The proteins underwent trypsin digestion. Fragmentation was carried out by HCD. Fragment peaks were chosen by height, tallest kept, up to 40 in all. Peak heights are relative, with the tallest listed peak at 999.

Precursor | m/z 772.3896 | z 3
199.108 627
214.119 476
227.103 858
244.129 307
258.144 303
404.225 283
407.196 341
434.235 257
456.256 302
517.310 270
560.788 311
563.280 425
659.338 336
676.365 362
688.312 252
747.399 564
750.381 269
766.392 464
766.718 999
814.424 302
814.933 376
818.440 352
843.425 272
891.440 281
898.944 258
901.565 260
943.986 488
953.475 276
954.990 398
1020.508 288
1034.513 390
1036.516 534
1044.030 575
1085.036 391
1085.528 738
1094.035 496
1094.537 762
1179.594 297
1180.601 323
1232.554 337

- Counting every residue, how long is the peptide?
  Its length is 19 residues.

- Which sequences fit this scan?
  KDSELDKHLESRVEEIMEK (high)

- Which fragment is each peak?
  227.103 is b2-NH3, 244.129 is b2, 258.144 is y2-H2O, 407.196 is y3, 560.788 is y9++, 688.312 is b6, 750.381 is y12++, 766.392 is precursor-H2O+++, 766.718 is precursor-NH3+++, 814.424 is y13++, 814.933 is y13++ isotope, 953.475 is b8, 954.990 is b16++, 1020.508 is b17++, 1036.516 is y17++, 1085.036 is b18++, 1085.528 is y18-NH3++, 1094.035 is y18++, 1094.537 is y18++ isotope

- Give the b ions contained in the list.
  b2, b6, b8, b16, b17 and b18.

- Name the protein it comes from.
  Protein phosphatase 1B (PPM1B, O75688), residues 308 to 326.

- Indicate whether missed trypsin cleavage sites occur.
  Missed sites: 3, after K1, K7 and R12.